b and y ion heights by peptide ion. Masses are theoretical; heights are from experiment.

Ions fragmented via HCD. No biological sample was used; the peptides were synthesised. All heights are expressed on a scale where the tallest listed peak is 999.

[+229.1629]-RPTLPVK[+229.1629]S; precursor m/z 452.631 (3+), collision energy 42
106.050; I=10 y(1) / 193.639; I=130 b(1)^2 / 242.166; I=40 b(2)^2
292.690; I=240 b(3)^2 / 330.218; I=130 y(4)^2 / 349.232; I=100 b(4)^2
386.271; I=340 b(1) / 397.758; I=370 b(5)^2 / 447.292; I=100 b(6)^2
463.308; I=999 y(2) / 562.376; I=519 y(3) / 584.372; I=110 b(3)
659.429; I=859 y(4) / 697.456; I=130 b(4) / 772.513; I=30 y(5)
893.577; I=100 b(6) / 970.613; I=60 y(7)

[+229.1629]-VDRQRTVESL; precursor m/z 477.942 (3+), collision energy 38
132.102; I=999 y(1) / 219.134; I=863 y(2) / 300.687; I=227 b(3)^2
329.239; I=227 b(1) / 364.716; I=91 b(4)^2 / 442.767; I=136 b(5)^2
444.266; I=953 b(2) / 493.291; I=91 b(6)^2 / 494.780; I=681 y(8)^2
542.825; I=91 b(7)^2 / 552.294; I=45 y(9)^2 / 600.367; I=45 b(3)
607.346; I=272 b(8)^2 / 650.862; I=91 b(9)^2 / 704.394; I=45 y(6)
832.452; I=91 y(7)

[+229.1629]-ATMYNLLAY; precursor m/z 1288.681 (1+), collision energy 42
182.081; I=10 y(1) / 301.207; I=559 b(1) / 402.255; I=999 b(2)
533.295; I=749 b(3) / 696.359; I=430 b(4) / 810.402; I=539 b(5)
923.486; I=40 b(6)

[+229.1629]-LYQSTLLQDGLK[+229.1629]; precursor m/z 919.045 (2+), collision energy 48
343.254; I=999 b(1) / 376.276; I=430 y(1) / 489.360; I=70 y(2)
506.318; I=430 b(2) / 546.381; I=320 y(3) / 634.376; I=320 b(3)
661.408; I=60 y(4) / 721.408; I=220 b(4) / 789.467; I=20 y(5)
822.456; I=140 b(5) / 902.551; I=20 y(6) / 935.540; I=50 b(6)
1048.624; I=20 b(7)